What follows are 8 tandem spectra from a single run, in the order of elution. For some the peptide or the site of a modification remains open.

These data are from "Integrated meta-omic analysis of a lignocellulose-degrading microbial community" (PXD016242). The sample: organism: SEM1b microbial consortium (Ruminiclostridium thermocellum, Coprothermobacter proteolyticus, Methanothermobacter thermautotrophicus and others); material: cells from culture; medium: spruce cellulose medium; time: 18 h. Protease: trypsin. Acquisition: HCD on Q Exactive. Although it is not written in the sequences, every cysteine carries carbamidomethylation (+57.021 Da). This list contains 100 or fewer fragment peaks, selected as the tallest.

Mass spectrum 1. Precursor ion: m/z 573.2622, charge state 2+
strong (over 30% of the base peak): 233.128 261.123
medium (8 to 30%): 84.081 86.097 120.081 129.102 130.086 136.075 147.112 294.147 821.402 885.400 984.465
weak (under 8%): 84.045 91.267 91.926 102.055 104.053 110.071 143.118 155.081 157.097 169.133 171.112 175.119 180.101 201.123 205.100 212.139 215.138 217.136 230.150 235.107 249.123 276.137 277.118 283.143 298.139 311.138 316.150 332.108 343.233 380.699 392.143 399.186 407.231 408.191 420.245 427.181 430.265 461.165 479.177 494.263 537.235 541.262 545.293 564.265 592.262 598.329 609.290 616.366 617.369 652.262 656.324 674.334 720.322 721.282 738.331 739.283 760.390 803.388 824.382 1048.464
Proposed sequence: PYFEDSLM[+15.9949]K
Reliability: almost certain
PTMs: oxidation on M8
Intensity explained: 87%
Termini: one end was not made by the enzyme
Stretches of unproven order: none
Peak identities: 147.112 [y1], 294.147 [y2], 407.231 [y3], 494.263 [y4], 609.290 [y5], 738.331 [y6], 885.400 [y7], 1048.464 [y8], 261.123 [b2], 408.191 [b3], 537.235 [b4], 652.262 [b5], 129.102 [y1-H2O], 130.086 [y1-NH3], 230.150 [y2-CH4SO], 276.137 [y2-H2O], 277.118 [y2-NH3], 343.233 [y3-CH4SO], 430.265 [y4-CH4SO], 545.293 [y5-CH4SO], 592.262 [y5-NH3], 674.334 [y6-CH4SO], 720.322 [y6-H2O], 821.402 [y7-CH4SO], 984.465 [y8-CH4SO], 721.282 [b6-H2O], 233.128 [a2], 541.262 [parent-CH4SO(2+)], 201.123 [internal SL], 283.143 [internal YF-CO], 298.139 [internal DSL-H2O], 311.138 [internal YF], 316.150 [internal DSL], 332.108 [internal EDS], 392.143 [internal FED], 479.177 [internal FEDS], 84.045 [imm. E-H2O], 84.081 [imm. K-NH3], 86.097 [imm. L/I], 102.055 [imm. E], 104.053 [imm. M], 120.081 [imm. F], 136.075 [imm. Y]

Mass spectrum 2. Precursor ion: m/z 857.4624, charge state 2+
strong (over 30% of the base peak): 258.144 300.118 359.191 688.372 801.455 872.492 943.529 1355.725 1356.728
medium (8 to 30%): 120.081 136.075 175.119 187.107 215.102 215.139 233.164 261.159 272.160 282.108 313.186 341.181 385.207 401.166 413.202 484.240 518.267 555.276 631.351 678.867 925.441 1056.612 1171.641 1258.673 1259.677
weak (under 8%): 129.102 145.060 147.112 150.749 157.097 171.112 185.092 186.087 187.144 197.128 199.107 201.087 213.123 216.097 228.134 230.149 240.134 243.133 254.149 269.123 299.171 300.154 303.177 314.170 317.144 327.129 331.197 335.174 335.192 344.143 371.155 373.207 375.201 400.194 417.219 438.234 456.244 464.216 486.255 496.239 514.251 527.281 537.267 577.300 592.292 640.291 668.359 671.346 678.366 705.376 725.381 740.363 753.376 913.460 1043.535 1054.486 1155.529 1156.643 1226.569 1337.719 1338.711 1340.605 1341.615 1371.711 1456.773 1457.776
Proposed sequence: AGLTAEDIAALGITNQR
Reliability: more likely than not
Peak identities: 175.119 [y1], 303.177 [y2], 417.219 [y3], 518.267 [y4], 631.351 [y5], 688.372 [y6], 801.455 [y7], 872.492 [y8], 943.529 [y9], 1056.612 [y10], 1171.641 [y11], 1371.711 [y13], 913.460 [b10], 400.194 [y3-NH3], 671.346 [y6-NH3], 640.291 [b7-H2O], 753.376 [b8-H2O], 254.149 [internal GLT-H2O], 272.160 [internal GLT], 300.154 [internal DIA], 313.186 [internal AALG]

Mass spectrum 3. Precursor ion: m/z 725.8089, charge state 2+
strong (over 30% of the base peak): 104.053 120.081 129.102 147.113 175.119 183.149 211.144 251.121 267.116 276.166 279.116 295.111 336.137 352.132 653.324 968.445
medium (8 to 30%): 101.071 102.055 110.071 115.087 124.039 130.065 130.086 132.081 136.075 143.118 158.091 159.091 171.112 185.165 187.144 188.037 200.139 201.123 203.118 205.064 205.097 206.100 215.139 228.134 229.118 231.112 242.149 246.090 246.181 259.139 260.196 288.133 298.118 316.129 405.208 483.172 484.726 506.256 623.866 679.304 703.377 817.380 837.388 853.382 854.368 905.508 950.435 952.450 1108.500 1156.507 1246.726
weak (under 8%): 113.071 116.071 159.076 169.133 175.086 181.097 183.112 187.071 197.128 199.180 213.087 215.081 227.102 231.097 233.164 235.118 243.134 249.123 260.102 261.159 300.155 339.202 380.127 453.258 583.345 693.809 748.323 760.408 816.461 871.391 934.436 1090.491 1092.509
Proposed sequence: M[+15.9949]FGMPW[+31.9898]FTETR
Reliability: highly likely
PTMs: oxidation on M1 and dioxidation on W6
Intensity explained: 48%
Stretches of unproven order: M1-F2
Peak identities: 175.119 [y1], 276.166 [y2], 405.208 [y3], 506.256 [y4], 653.324 [y5], 871.391 [y6], 968.445 [y7], 484.726 [y7(2+)], 1156.507 [y9], 295.111 [b2], 352.132 [b3], 483.172 [b4], 158.091 [y1-NH3], 259.139 [y2-NH3], 853.382 [y6-H2O], 854.368 [y6-NH3], 950.435 [y7-H2O], 231.112 [b2-CH4SO], 288.133 [b3-CH4SO], 267.116 [a2], 693.809 [parent-CH4SO(2+)], 336.137 [internal FGM], 102.055 [imm. E], 104.053 [imm. M], 120.081 [imm. F], 159.091 [imm. W]

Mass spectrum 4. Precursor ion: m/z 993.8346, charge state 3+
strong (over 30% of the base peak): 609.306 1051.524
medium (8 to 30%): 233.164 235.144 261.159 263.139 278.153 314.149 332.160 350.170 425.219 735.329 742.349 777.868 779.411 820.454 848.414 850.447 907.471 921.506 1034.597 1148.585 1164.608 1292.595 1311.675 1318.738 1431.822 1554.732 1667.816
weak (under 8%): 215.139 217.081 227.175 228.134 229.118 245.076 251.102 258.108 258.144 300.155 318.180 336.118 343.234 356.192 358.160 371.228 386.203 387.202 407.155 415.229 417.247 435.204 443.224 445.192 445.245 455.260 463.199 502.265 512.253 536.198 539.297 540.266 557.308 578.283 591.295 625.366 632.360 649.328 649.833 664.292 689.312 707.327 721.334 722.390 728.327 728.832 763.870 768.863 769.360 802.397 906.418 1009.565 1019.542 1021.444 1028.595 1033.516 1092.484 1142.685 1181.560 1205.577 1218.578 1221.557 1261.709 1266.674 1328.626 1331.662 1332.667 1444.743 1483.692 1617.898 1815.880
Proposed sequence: VYSIDELKAEGYDAIFIGSGAGLPSFMK at M+1
Reliability: almost certain
PTMs: none
Intensity explained: 68%
Stretches of unproven order: V1-Y2, I4-D5, L7-A9, G11-D13, G18-S19, M27-K28
Peak identities: 278.153 [y2], 425.219 [y3], 512.253 [y4], 609.306 [y5], 722.390 [y6], 779.411 [y7], 850.447 [y8], 907.471 [y9], 1051.524 [y11], 1164.608 [y12], 1311.675 [y13], 263.139 [b2], 350.170 [b3], 578.283 [b5], 707.327 [b6], 1019.542 [b9], 1148.585 [b10], 1483.692 [b13], 742.349 [b13(2+)], 1554.732 [b14], 777.868 [b14(2+)], 1667.816 [b15], 591.295 [y5-H2O], 1033.516 [y11-H2O], 332.160 [b3-H2O], 445.245 [b4-H2O], 689.312 [b6-H2O], 802.397 [b7-H2O], 768.863 [b14-H2O(2+)], 769.360 [b14-NH3(2+)], 235.144 [a2], 217.081 [internal DE-CO], 229.118 [internal ID], 233.164 [internal IF-CO], 245.076 [internal DE], 251.102 [internal YS], 258.108 [internal AEG], 258.144 [internal IGS], 261.159 [internal IF], 300.155 [internal DAI], 318.180 [internal FIG], 336.118 [internal GYD], 358.160 [internal IDE], 371.228 [internal ELK], 386.203 [internal KAEG], 407.155 [internal GYDA], 445.192 [internal SIDE], 463.199 [internal PSFM]

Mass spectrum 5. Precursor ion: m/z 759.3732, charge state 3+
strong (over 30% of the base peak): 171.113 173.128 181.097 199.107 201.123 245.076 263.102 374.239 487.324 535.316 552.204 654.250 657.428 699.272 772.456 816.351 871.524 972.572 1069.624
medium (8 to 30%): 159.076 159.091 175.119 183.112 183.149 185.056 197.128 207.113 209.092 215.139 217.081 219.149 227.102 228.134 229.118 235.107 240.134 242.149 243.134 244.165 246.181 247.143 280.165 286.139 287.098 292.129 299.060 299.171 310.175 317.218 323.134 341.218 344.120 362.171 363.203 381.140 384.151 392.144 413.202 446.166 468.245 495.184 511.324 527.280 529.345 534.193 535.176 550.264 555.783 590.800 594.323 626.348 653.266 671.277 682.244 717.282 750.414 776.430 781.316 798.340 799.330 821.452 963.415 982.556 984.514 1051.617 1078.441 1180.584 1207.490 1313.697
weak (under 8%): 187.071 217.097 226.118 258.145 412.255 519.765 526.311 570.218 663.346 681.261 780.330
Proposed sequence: EPNGN[+0.9840]GFVFDEPTVDGLLGAVK
Reliability: more likely than not
Close rivals: EPN[+0.9840]GNGFVFDEPTVDGLLGAVK, less likely
Peak identities (first sequence): 246.181 [y2], 317.218 [y3], 374.239 [y4], 487.324 [y5], 244.165 [y5(2+)], 657.428 [y7], 772.456 [y8], 871.524 [y9], 972.572 [y10], 1069.624 [y11], 535.316 [y11(2+)], 1313.697 [y13], 227.102 [b2], 570.218 [b6], 717.282 [b7], 816.351 [b8], 963.415 [b9], 1078.441 [b10], 1207.490 [b11], 1051.617 [y11-H2O], 526.311 [y11-H2O(2+)], 209.092 [b2-H2O], 323.134 [b3-H2O], 381.140 [b4-NH3], 495.184 [b5-H2O], 552.204 [b6-H2O], 699.272 [b7-H2O], 798.340 [b8-H2O], 799.330 [b8-NH3], 199.107 [a2], 171.113 [internal GL], 173.128 [internal TV-CO], 183.112 [internal TV-H2O], 201.123 [internal TV], 217.081 [internal DE-CO], 219.149 [internal FV-CO], 228.134 [internal GAV], 235.107 [internal FD-CO], 242.149 [internal LGA], 245.076 [internal DE], 247.143 [internal FV], 263.102 [internal FD], 286.139 [internal DGL], 287.098 [internal NGN[+0.9840]], 341.218 [internal GLLG], 344.120 [internal NGN[+0.9840]G], 362.171 [internal VFD], 384.151 [internal PNGN[+0.9840]], 392.144 [internal FDE], 413.202 [internal PTVD]

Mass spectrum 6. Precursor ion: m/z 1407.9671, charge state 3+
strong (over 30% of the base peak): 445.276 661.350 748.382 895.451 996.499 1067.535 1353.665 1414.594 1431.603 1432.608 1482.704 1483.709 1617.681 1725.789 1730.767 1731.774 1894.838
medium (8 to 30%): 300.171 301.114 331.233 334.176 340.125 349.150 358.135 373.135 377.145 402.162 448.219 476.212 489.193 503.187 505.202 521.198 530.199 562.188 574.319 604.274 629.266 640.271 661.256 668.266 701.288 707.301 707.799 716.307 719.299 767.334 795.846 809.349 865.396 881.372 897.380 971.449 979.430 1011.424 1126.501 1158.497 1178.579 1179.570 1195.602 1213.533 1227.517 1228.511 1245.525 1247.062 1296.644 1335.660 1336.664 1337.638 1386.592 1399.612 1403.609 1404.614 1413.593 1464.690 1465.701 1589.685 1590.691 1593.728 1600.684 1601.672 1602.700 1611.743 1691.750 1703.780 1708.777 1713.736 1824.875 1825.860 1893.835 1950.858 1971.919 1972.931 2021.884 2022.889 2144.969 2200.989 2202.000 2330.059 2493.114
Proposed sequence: NDW[+31.9898]NVVHNFSWWIYGAGGDFVNEEGTQATFSSENALK
Reliability: more likely than not
Peak identities: 331.233 [y3], 445.276 [y4], 574.319 [y5], 661.350 [y6], 748.382 [y7], 895.451 [y8], 996.499 [y9], 1067.535 [y10], 1195.602 [y11], 1296.644 [y12], 1353.665 [y13], 1482.704 [y14], 1611.743 [y15], 1725.789 [y16], 1971.919 [y18], 2200.989 [y21], 1731.774 [y31(2+)], 562.188 [b4], 661.256 [b5], 897.380 [b7], 1011.424 [b8], 1158.497 [b9], 1245.525 [b10], 1431.603 [b11], 716.307 [b11(2+)], 1617.681 [b12], 809.349 [b12(2+)], 1730.767 [b13], 1893.835 [b14], 1950.858 [b15], 2021.884 [b16], 1335.660 [y13-H2O], 1464.690 [y14-H2O], 1593.728 [y15-H2O], 1708.777 [y16-NH3], 1227.517 [b10-H2O], 1413.593 [b11-H2O], 707.301 [b11-H2O(2+)], 707.799 [b11-NH3(2+)], 1713.736 [b13-NH3], 1403.609 [a11], 1589.685 [a12], 300.171 [internal WI], 301.114 [internal AGGD], 334.176 [internal IYG], 349.150 [internal NFS], 373.135 [internal NEE], 377.145 [internal GGDF], 402.162 [internal SENA], 448.219 [internal QATF], 476.212 [internal DFVN], 1228.511 [b10-H2O 13C], 1336.664 [y13-H2O 13C], 1404.614 [a11 13C], 1414.594 [b11-H2O 13C], 1432.608 [b11 13C], 1465.701 [y14-H2O 13C], 1483.709 [y14 13C], 1590.691 [a12 13C], 1894.838 [b14 13C], 1972.931 [y18 13C], 2022.889 [b16 13C], 2202.000 [y21 13C]

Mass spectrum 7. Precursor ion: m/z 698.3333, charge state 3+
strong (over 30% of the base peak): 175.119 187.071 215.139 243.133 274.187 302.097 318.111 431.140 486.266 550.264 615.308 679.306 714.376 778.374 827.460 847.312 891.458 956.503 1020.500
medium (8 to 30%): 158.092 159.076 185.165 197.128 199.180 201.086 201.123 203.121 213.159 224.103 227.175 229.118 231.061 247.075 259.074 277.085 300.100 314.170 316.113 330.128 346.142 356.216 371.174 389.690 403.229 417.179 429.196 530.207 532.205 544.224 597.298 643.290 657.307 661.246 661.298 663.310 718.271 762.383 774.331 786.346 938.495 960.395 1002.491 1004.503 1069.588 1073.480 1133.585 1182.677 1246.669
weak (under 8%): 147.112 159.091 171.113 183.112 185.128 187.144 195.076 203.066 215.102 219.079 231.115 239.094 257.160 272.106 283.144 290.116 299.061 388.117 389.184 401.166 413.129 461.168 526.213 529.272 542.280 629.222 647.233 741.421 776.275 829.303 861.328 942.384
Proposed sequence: ADMVDDAELIELVEM[+15.9949]EVR
Reliability: more likely than not
Peak identities: 175.119 [y1], 274.187 [y2], 403.229 [y3], 550.264 [y4], 679.306 [y5], 778.374 [y6], 389.690 [y6(2+)], 891.458 [y7], 1020.500 [y8], 1133.585 [y9], 1246.669 [y10], 187.071 [b2], 318.111 [b3], 417.179 [b4], 532.205 [b5], 647.233 [b6], 718.271 [b7], 847.312 [b8], 960.395 [b9], 1073.480 [b10], 158.092 [y1-NH3], 257.160 [y2-NH3], 486.266 [y4-CH4SO], 615.308 [y5-CH4SO], 661.298 [y5-H2O], 714.376 [y6-CH4SO], 827.460 [y7-CH4SO], 956.503 [y8-CH4SO], 1002.491 [y8-H2O], 1069.588 [y9-CH4SO], 1182.677 [y10-CH4SO], 300.100 [b3-H2O], 629.222 [b6-H2O], 829.303 [b8-H2O], 942.384 [b9-H2O], 159.076 [a2], 290.116 [a3], 389.184 [a4], 185.165 [internal LV-CO], 199.180 [internal LI-CO], 201.086 [internal AE], 201.123 [internal VE-CO], 203.066 [internal DD-CO], 203.121 [internal MV-CO], 213.159 [internal LV], 215.102 [internal VD], 215.139 [internal EL-CO], 219.079 [internal DM-CO], 227.175 [internal LI], 229.118 [internal VE], 231.061 [internal DD], 231.115 [internal MV], 243.133 [internal EL], 247.075 [internal DM], 259.074 [internal EM[+15.9949]-H2O], 277.085 [internal EM[+15.9949]], 302.097 [internal DDA], 314.170 [internal AEL], 316.113 [internal DAE], 330.128 [internal VDD], 346.142 [internal DMV], 356.216 [internal ELI], 401.166 [internal VDDA], 429.196 [internal DAEL], 431.140 [internal DDAE], 461.168 [internal DMVD]

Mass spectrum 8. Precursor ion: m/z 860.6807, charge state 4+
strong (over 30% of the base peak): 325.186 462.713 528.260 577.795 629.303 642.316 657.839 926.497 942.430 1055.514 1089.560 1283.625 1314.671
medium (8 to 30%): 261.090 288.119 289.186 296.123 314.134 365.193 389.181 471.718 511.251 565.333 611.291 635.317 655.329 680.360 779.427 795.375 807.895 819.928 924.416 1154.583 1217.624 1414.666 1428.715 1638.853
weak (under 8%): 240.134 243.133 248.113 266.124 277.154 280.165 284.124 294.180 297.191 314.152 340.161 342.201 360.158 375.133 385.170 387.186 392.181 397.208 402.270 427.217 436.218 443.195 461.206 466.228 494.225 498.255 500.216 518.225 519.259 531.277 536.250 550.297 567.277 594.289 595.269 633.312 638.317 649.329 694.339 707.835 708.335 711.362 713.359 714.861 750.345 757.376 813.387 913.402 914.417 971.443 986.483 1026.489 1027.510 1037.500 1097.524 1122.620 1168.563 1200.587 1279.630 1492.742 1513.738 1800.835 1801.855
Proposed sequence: HGAVYTPSELVEMVTGEPLNPQYFVDYLAAK at M+1
Reliability: almost certain
PTMs: none
Intensity explained: 89%
Stretches of unproven order: H1-A3, P7-S8, G16-E17, P18-L19, A29-K31
Peak identities: 289.186 [y3], 402.270 [y4], 565.333 [y5], 680.360 [y6], 779.427 [y7], 926.497 [y8], 1089.560 [y9], 1217.624 [y10], 1314.671 [y11], 657.839 [y11(2+)], 1428.715 [y12], 714.861 [y12(2+)], 1638.853 [y14], 819.928 [y14(2+)], 266.124 [b3], 365.193 [b4], 528.260 [b5], 629.303 [b6], 813.387 [b8], 942.430 [b9], 471.718 [b9(2+)], 1055.514 [b10], 1154.583 [b11], 577.795 [b11(2+)], 1283.625 [b12], 642.316 [b12(2+)], 1414.666 [b13], 707.835 [b13(2+)], 1513.738 [b14], 757.376 [b14(2+)], 807.895 [b15(2+)], 1800.835 [b17], 1200.587 [y10-NH3], 649.329 [y11-NH3(2+)], 248.113 [b3-H2O], 611.291 [b6-H2O], 795.375 [b8-H2O], 924.416 [b9-H2O], 462.713 [b9-H2O(2+)], 1037.500 [b10-H2O], 519.259 [b10-H2O(2+)], 633.312 [b12-H2O(2+)], 243.133 [internal EL], 261.090 [internal EM], 277.154 [internal YL], 284.124 [internal GEP], 288.119 [internal TGE], 296.123 [internal PSE-H2O], 314.134 [internal PSE], 325.186 [internal PLN], 340.161 [internal NPQ], 342.201 [internal ELV], 360.158 [internal VEM], 385.170 [internal TGEP], 387.186 [internal VTGE], 389.181 [internal PQY], 392.181 [internal DYL], 397.208 [internal GEPL], 427.217 [internal PSEL], 461.206 [internal EMVT], 536.250 [internal PQYF], 550.297 [internal PLNPQ], 635.317 [internal PQYFV], 655.329 [internal PSELVE], 713.359 [internal PLNPQY], 750.345 [internal PQYFVD], 708.335 [b13(2+) 13C]